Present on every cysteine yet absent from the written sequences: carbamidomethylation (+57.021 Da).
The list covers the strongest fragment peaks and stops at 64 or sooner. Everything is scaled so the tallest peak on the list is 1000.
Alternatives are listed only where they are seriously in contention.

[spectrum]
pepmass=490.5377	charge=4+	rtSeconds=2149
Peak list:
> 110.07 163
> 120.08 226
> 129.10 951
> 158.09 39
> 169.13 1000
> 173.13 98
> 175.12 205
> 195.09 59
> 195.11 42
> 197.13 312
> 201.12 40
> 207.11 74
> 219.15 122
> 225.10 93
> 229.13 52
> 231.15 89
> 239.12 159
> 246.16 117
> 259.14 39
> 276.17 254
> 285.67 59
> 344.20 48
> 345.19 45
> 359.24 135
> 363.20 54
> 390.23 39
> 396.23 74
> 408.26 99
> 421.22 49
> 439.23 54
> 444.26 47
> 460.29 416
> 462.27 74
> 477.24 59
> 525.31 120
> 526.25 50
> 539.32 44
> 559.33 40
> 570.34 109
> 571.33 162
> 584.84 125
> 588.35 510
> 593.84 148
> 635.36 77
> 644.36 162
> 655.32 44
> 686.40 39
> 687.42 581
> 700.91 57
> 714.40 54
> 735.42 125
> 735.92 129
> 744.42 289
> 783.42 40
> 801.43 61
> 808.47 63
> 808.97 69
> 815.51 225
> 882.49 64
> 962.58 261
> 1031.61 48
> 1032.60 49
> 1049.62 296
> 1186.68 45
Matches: {"PVFKSITHSFKVQTLAR": "99%"}
Mods: none
Formula: C91H147N25O23
Monoisotopic mass: 1958.1102 Da
Precursor error: +5.9 ppm
Bond coverage: 15 of 16
From protein: Phytanoyl-CoA dioxygenase domain-containing protein 1 (PHYHD1, Q5SRE7)
Protein positions: 112-128
Species: Homo sapiens
Observed mass: 1958.122 Da
Identified fragments:
110.07: Imm-H
120.08: Imm-F
158.09: y1-NH3
169.13: a2
173.13: internal-SI-CO
175.12: y1
197.13: b2
201.12: internal-SI
225.10: internal-HS
229.13: y2-NH3
239.12: internal-TH
246.16: y2
276.17: internal-FK
285.67: y5-H2O++
344.20: b3
345.19: internal-FKS-H2O
359.24: y3
363.20: internal-FKS
396.23: y10+++
408.26: y7++
439.23: internal-SITH
460.29: y4
462.27: internal-VFKS
525.31: y9++
539.32: y14+++
559.33: b5
570.34: y5-H2O
571.33: y5-NH3
584.84: y10-H2O++
588.35: y5
593.84: y10++
635.36: y11-H2O++
644.36: y11++
686.40: b12++
687.42: y6
700.91: y12++
735.42: y13-H2O++
735.92: y13-H2O++ 13C
744.42: y13++
808.47: y14++
808.97: y14++ 13C
815.51: y7
962.58: y8
1031.61: y9-H2O
1032.60: y9-H2O 13C
1049.62: y9
1186.68: y10

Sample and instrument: The sample was sourced from Homo sapiens. Which fragmentation method? HCD.